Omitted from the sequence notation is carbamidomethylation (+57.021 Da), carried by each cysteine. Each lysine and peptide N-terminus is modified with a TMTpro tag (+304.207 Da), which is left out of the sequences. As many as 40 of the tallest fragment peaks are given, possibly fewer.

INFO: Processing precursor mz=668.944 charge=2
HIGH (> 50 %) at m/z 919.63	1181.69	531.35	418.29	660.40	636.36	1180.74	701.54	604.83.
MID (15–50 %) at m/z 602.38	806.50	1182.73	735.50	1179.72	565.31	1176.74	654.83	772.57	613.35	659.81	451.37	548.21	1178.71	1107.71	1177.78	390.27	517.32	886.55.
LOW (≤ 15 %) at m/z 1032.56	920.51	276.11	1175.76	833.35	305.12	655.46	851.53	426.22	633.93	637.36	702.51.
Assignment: ILAVANK
Match confidence: 0.99
Modifications: only the fixed ones
Monoisotopic mass: 1335.8735 Da
Intensity explained: 55%
Neutral mass: 1335.873 Da
Stretches of unproven order: none
Peak annotations: 451.37: y1 | 565.31: y2 | 636.36: y3 | 735.50: y4 | 806.50: y5 | 919.63: y6 | 418.29: b1 | 531.35: b2 | 602.38: b3 | 701.54: b4 | 772.57: b5 | 886.55: b6 | 390.27: a1 | 660.40: precursor-18^2 | 637.36: y3 isotope | 702.51: b4 isotope | 920.51: y6 isotope

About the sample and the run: Source species: Streptomyces formicae. Sample details: material: whole-cell biomass; medium: SFM agar; time: 5 days growth. Enzyme: trypsin. The spectra come from Orbitrap Eclipse, and fragmentation was by CID. MS2 resolution: low (0.5 m/z tolerance).